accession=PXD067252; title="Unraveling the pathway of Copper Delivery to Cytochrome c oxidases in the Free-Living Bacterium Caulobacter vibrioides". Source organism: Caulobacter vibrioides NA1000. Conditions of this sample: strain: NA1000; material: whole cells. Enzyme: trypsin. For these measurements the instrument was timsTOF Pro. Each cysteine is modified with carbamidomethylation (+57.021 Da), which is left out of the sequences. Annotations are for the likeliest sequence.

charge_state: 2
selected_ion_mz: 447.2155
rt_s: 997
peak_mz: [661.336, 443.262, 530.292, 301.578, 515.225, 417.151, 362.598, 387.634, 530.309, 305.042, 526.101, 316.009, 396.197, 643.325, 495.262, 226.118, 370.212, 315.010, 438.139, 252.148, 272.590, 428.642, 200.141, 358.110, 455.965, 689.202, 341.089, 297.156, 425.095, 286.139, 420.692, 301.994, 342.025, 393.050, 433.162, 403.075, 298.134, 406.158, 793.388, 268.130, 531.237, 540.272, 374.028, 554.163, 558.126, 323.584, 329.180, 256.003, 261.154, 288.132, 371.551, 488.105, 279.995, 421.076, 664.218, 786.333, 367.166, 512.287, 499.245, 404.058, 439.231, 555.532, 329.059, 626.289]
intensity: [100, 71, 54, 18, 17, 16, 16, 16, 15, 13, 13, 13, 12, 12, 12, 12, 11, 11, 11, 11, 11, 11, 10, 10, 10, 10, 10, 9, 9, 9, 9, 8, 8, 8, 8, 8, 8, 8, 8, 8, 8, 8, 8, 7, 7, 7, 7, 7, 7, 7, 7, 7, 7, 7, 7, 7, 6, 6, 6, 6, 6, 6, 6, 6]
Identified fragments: 443.262 is y4, 530.292 is y5 +S, 661.336 is y6 +M, 200.141 is y2-H2O, 329.180 is y3-NH3, 512.287 is y5-H2O, 643.325 is y6-H2O, 433.162 is b4-H2O, 297.156 is int PQA
Potential peptides:
#1 TMMSPQAK 0.90
PTMs: none
Intensity explained: 35%
Bond coverage: 3 of 7
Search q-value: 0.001
Protein: Multifunctional fatty acid oxidation complex subunit alpha FadJ (CCNA_00074, A0A0H3C4F3)
Species: Caulobacter vibrioides
Observed mass: 892.416 Da